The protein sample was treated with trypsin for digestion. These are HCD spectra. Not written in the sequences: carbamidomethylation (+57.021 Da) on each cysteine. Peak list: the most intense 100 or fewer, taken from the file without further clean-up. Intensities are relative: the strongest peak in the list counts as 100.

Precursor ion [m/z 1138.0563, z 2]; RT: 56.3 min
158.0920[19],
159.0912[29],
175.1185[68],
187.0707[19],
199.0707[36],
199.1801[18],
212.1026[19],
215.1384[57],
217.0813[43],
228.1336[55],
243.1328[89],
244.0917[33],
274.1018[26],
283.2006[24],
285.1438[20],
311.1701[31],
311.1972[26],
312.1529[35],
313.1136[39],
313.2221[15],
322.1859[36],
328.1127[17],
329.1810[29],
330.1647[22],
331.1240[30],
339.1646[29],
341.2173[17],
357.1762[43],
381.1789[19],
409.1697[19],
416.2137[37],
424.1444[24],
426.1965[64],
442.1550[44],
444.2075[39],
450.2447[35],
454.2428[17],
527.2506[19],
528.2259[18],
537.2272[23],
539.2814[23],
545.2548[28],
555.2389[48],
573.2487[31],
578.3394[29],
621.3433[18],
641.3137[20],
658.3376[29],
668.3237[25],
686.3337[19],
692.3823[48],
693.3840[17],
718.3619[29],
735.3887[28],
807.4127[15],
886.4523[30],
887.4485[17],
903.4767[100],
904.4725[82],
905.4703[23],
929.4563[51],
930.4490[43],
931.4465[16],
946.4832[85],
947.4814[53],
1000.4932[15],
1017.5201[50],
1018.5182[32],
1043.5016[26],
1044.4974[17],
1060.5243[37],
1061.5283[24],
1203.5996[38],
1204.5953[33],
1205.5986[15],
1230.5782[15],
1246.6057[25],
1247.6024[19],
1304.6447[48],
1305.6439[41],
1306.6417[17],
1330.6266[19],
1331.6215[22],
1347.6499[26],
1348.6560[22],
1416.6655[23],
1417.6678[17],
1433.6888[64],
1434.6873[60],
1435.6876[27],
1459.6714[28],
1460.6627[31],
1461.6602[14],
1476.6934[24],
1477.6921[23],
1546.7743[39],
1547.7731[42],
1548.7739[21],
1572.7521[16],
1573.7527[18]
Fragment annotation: 175.1185 (y(1)+), 322.1859 (y(2)+), 450.2447 (y(3)+), 621.3433 (y(4)+), 735.3887 (y(5)+), 946.4832 (y(7)+), 1060.5243 (y(8)+), 1246.6057 (y(9)+), 1347.6499 (y(10)+), 1476.6934 (y(11)+), 243.1328 (b(2)+), 330.1647 (b(3)+), 573.2487 (b(6)+), 686.3337 (b(7)+), 158.0920 (y(1)-NH3+), 718.3619 (y(5)-NH3+), 929.4563 (y(7)-NH3+), 1043.5016 (y(8)-NH3+), 1330.6266 (y(10)-NH3+), 1459.6714 (y(11)-NH3+), 1572.7521 (y(12)-NH3+), 312.1529 (b(3)-H2O+), 555.2389 (b(6)-H2O+), 668.3237 (b(7)-H2O+), 215.1384 (a(2)+), 545.2548 (a(6)+), 658.3376 (a(7)+), 228.1336 (internal GGL), 244.0917 (internal EGG), 274.1018 (internal SEG), 331.1240 (internal SEGG), 341.2173 (internal GGLI), 357.1762 (internal EGGL), 159.0912 (Imm-W), 947.4814 (y(7)+ 13C), 1044.4974 (y(8)-NH3+ 13C), 1061.5283 (y(8)+ 13C), 1247.6024 (y(9)+ 13C), 1331.6215 (y(10)-NH3+ 13C), 1348.6560 (y(10)+ 13C), 1460.6627 (y(11)-NH3+ 13C), 1461.6602 (y(11)-NH3+ 13C2), 1477.6921 (y(11)+ 13C), 1573.7527 (y(12)-NH3+ 13C)
Peptide: IESEGGLIETWNPNNK(carb)QFR
Reliability: 0.85
Next best: anything else (0.15)
Modifications: carbamylation on K16
Formula: C99H151N29O33
Monoisotopic mass: 2274.1029 Da
Intensity explained: 45%
Bonds covered: 14 of 18
Order taken from the database: I1-E2, E4-G6, P13-N14